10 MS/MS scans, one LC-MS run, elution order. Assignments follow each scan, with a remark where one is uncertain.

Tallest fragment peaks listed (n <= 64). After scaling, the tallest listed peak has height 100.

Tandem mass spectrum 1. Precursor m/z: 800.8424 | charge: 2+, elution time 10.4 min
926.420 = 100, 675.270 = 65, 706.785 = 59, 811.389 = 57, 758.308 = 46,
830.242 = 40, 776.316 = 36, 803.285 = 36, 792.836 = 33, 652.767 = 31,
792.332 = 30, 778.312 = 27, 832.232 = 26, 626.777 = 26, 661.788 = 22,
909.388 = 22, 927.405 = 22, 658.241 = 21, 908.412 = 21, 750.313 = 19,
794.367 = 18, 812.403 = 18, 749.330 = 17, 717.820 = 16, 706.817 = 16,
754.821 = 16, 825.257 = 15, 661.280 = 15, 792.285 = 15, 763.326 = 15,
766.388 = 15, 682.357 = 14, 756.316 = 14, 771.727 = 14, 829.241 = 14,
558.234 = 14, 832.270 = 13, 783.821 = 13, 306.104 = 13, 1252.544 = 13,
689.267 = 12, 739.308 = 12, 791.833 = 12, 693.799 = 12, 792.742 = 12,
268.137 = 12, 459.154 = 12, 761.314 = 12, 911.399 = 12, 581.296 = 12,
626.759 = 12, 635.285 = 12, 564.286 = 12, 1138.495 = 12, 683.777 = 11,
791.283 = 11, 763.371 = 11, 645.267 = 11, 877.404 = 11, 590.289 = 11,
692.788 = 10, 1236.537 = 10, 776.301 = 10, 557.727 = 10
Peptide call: QRPQATEDPDNC[Carbamidomethyl]LG
Chance of being right: 0.90
Chemical formula: C63H101N21O26S
Calculated mass: 1599.6947 Da
Intensity explained: 43%
Bond coverage: 7 of 13
Precursor neutral mass: 1599.670 Da
Marked peaks:
- 268.137: b2-NH3
- 564.286: b5-NH3
- 626.777: b11++
- 658.241: y6-NH3
- 675.270: y6
- 682.357: b6
- 706.785: b12++
- 754.821: b13-NH3++
- 763.326: b13++
- 791.833: parent-H2O++
- 792.332: parent-NH3++
- 792.836: parent-NH3++ 13C
- 794.367: b7-NH3
- 811.389: b7
- 908.412: b8-H2O
- 909.388: b8-NH3
- 926.420: b8
- 1138.495: b10
- 1252.544: b11

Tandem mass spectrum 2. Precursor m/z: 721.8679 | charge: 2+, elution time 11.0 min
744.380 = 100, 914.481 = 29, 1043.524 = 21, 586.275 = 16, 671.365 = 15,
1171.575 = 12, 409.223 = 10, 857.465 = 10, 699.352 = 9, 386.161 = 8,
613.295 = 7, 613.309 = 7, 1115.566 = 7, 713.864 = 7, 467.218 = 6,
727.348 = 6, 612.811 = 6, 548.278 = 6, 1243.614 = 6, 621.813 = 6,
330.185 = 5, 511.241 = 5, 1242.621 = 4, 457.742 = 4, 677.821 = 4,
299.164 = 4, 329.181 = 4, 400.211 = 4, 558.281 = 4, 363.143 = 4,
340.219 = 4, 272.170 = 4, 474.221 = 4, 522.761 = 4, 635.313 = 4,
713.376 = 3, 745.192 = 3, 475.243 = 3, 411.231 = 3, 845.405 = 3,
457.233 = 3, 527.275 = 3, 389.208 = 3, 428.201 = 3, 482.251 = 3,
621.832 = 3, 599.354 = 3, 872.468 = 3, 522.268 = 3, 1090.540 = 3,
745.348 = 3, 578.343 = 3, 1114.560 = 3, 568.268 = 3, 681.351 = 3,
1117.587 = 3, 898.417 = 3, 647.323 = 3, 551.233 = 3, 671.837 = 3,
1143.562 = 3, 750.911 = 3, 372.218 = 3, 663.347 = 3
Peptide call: TNIQELGNRNQR
Chance of being right: 0.60
Precursor neutral mass: 1441.721 Da
Marked peaks:
- 329.181: b3
- 457.233: b4
- 558.281: a5
- 568.268: b5-H2O
- 586.275: b5
- 671.365: y11++
- 681.351: b6-H2O
- 699.352: b6
- 713.376: parent-NH3++
- 727.348: y6-NH3
- 744.380: y6
- 857.465: y7
- 1114.560: y9

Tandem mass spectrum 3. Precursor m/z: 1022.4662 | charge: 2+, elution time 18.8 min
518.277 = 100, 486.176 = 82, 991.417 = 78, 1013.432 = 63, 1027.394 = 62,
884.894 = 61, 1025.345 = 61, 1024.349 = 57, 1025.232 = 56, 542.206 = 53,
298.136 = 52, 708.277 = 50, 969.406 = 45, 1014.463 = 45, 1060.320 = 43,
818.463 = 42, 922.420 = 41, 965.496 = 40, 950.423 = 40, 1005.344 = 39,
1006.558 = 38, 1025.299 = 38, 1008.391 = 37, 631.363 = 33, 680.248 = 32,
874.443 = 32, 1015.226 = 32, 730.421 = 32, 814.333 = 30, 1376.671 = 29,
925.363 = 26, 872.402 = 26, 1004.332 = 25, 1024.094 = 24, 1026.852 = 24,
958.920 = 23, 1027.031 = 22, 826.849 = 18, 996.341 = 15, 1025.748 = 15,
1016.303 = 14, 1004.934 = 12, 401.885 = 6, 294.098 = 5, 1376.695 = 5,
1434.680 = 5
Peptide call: AEAGDSHEQASGSSVLELEK
Chance of being right: 0.85
Chemical formula: C83H134N24O36
Calculated mass: 2042.9393 Da
Intensity explained: 21%
Bond coverage: 8 of 19
Precursor neutral mass: 2042.918 Da
Marked peaks:
- 518.277: y4
- 542.206: b11++
- 631.363: y5
- 730.421: y6
- 884.894: b18++
- 922.420: y18++
- 925.363: b9
- 1376.695: y13

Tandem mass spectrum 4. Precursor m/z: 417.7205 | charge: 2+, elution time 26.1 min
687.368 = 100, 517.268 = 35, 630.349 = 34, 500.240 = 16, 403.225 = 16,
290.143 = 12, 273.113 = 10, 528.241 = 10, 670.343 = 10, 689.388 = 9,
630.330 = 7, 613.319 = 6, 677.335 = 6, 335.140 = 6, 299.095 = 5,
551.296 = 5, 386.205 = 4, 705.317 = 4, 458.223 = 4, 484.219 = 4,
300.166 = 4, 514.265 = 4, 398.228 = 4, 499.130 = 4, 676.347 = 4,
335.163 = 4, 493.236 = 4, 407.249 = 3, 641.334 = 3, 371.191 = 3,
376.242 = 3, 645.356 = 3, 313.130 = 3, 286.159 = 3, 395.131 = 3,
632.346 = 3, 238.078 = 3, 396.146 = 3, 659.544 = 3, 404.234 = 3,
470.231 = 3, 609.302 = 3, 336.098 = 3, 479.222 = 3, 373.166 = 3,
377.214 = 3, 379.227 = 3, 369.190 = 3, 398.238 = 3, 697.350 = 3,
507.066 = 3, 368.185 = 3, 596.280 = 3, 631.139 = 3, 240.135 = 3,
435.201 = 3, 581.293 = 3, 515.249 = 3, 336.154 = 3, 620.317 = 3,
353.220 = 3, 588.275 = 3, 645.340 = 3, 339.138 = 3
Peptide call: FGLNIDR
Chance of being right: 0.95
Chemical formula: C37H59N11O11
Calculated mass: 833.4396 Da
Intensity explained: 56%
Bond coverage: 5 of 6
Precursor neutral mass: 833.426 Da
Marked peaks:
- 273.113: y2-NH3
- 290.143: y2
- 300.166: b3-H2O
- 398.238: GLNI internal
- 403.225: y3
- 500.240: y4-NH3
- 517.268: y4
- 613.319: y5-NH3
- 630.349: y5
- 670.343: y6-NH3
- 687.368: y6

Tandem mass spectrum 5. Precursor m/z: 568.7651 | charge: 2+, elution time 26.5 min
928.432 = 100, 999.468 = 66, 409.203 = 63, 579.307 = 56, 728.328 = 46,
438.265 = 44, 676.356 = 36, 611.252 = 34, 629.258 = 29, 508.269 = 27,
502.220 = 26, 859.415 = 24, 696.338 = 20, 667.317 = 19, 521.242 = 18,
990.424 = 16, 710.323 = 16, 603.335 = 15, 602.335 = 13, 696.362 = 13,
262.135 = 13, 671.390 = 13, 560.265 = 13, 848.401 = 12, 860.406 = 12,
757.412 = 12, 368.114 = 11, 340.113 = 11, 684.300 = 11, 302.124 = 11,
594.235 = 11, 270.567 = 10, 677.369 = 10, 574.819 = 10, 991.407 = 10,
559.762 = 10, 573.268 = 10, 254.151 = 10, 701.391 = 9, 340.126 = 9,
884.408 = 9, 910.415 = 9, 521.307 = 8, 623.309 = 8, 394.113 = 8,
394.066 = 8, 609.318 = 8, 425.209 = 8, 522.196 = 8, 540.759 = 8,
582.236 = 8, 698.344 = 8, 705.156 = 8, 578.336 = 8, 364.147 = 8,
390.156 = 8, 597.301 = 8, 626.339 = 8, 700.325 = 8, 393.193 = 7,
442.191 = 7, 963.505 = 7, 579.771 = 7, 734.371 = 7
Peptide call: AASFHDVFDK
Chance of being right: 0.55
Precursor neutral mass: 1135.516 Da
Marked peaks:
- 262.135: y2
- 409.203: y3
- 508.269: y4
- 559.762: parent-H2O++
- 560.265: parent-H2O++ 13C
- 611.252: b6-H2O
- 629.258: b6
- 710.323: b7-H2O
- 728.328: b7
- 990.424: b9

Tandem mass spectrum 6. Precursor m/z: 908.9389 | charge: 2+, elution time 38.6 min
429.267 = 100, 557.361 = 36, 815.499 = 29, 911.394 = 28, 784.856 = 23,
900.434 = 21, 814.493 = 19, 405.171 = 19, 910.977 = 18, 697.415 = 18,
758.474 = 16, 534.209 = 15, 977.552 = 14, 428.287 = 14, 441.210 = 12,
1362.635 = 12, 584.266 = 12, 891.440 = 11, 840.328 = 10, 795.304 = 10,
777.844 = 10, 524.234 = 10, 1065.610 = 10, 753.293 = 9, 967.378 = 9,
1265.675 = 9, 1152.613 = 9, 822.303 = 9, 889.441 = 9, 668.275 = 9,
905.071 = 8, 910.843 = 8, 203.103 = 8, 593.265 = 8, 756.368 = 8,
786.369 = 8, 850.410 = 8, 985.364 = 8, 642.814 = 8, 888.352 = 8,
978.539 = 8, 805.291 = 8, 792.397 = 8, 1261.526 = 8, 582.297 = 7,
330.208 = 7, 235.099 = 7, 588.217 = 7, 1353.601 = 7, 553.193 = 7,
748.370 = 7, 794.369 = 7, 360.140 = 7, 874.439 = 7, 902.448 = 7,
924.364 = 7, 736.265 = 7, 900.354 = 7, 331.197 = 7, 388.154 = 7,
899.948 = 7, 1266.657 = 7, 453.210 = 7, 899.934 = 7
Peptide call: no reliable match
Precursor neutral mass: 1815.863 Da

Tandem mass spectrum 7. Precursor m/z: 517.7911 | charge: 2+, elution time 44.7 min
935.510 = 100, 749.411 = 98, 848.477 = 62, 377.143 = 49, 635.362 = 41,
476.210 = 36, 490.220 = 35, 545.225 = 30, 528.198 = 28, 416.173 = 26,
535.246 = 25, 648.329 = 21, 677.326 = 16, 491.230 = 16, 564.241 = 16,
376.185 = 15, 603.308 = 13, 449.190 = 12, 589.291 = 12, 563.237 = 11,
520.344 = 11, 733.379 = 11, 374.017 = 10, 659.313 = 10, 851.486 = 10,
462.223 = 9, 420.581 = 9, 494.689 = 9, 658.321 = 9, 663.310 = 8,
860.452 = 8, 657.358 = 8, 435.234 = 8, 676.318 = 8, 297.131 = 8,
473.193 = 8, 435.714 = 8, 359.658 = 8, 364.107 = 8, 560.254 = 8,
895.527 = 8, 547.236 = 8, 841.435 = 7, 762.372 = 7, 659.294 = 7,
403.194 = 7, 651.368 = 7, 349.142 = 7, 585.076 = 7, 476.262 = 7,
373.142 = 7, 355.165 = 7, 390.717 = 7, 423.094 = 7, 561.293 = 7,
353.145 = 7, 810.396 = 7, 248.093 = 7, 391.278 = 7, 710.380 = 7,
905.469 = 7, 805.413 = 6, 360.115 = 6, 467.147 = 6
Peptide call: VSVNDFIIK
Chance of being right: 0.55
Precursor neutral mass: 1033.568 Da
Marked peaks:
- 376.185: DFI internal
- 377.143: NDF internal
- 476.210: VNDF internal
- 520.344: y4
- 749.411: y6
- 848.477: y7
- 935.510: y8

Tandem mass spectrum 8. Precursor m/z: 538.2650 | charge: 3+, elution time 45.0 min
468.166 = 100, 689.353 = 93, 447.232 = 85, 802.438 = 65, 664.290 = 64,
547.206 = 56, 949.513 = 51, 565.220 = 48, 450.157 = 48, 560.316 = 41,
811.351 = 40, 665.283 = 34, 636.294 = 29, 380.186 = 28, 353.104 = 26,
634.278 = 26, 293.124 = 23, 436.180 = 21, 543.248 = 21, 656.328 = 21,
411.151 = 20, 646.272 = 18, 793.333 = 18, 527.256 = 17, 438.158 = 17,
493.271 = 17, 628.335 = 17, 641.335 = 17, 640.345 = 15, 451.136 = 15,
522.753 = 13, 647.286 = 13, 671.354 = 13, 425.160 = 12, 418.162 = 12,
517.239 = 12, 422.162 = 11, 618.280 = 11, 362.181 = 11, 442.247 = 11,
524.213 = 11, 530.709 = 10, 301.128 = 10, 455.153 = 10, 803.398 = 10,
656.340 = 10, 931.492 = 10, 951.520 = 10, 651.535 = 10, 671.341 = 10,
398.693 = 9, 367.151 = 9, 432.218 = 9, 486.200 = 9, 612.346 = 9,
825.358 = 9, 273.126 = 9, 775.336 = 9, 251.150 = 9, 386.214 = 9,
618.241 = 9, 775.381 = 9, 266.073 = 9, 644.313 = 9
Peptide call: not identified
Precursor neutral mass: 1611.773 Da

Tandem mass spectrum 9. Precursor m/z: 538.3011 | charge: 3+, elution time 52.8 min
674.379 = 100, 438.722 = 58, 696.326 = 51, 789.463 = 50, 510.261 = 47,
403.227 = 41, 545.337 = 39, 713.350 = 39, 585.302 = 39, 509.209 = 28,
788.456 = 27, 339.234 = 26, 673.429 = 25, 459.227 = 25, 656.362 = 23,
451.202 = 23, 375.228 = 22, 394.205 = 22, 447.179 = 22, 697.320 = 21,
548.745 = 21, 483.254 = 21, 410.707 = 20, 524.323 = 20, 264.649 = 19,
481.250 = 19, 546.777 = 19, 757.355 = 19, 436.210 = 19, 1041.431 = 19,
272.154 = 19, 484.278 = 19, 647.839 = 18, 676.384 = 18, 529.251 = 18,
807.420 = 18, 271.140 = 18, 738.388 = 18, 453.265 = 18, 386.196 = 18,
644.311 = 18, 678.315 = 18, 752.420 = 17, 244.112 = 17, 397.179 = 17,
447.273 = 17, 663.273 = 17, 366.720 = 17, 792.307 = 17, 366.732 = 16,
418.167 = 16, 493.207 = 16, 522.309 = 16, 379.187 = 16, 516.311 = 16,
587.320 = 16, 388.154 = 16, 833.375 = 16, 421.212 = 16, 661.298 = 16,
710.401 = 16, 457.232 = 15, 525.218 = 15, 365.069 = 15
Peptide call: no peptide assigned
Precursor neutral mass: 1611.881 Da

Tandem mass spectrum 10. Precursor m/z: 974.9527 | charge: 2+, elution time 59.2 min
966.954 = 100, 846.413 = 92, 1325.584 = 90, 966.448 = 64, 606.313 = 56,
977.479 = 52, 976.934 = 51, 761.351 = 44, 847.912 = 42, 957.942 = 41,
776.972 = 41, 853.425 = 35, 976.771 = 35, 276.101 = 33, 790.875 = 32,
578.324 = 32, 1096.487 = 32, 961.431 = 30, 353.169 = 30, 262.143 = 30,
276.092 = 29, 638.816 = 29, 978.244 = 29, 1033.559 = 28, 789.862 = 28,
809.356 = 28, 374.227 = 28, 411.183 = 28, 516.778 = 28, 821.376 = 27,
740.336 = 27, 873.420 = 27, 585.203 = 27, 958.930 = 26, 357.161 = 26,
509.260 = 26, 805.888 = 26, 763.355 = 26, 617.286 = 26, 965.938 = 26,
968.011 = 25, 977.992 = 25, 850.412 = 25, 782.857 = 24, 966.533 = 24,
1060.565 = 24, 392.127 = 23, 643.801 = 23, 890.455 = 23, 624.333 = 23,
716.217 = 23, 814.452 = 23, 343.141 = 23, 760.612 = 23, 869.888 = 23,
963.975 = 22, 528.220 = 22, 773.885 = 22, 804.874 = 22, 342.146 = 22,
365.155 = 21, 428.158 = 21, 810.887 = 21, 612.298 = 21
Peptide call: unknown
Precursor neutral mass: 1947.891 Da

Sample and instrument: The study asks how antifreeze protein III (AFP III) protects cynomolgus macaque sperm during cryopreservation. Sperm proteomes of three groups were compared: fresh sperm, sperm frozen-thawed without AFP III, and sperm frozen-thawed with 0.1 µg/ml AFP III. Conditions of this sample: organism: Macaca fascicularis; material: sperm. Digested with trypsin. Spectra were acquired on timsTOF Pro.